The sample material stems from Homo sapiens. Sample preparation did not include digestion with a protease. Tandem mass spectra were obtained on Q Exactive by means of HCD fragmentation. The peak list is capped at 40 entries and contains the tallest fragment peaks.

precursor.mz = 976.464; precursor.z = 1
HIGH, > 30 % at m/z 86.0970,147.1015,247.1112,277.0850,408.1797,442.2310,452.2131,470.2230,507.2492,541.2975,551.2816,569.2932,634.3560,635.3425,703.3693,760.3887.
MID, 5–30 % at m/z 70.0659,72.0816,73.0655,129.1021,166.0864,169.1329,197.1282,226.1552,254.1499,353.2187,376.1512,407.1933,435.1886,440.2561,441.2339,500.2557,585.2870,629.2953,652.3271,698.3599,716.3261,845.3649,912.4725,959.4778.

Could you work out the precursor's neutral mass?
Using (m/z − 1.00728) × 1, the mass is 975.457 Da.

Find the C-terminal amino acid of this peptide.
L/I, leucine or isoleucine.

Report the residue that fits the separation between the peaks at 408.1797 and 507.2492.
gap=99.0695; residue=valine (V); residue mass=99.0684

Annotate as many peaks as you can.
y3 408.1797, y4 507.2492, y6 703.3693, y7 760.3887, b5 470.2230, b6 569.2932, b7 716.3261, b8 845.3649, b5-H2O 452.2131, b6-H2O 551.2816, b7-CH4SO 652.3271, a5 442.2310, a6 541.2975, int PV-CO 169.1329, int PV 197.1282, int VM[+15.9949] 247.1112, int GPV 254.1499, int M[+15.9949]E 277.0850, int GPVV 353.2187, int VM[+15.9949]E 376.1512, imm P 70.0659, imm V 72.0816, imm L/I 86.0970

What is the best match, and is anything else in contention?
SEGPVVM[+15.9949]EL, probability 99%

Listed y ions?
y3, y4, y6 and y7.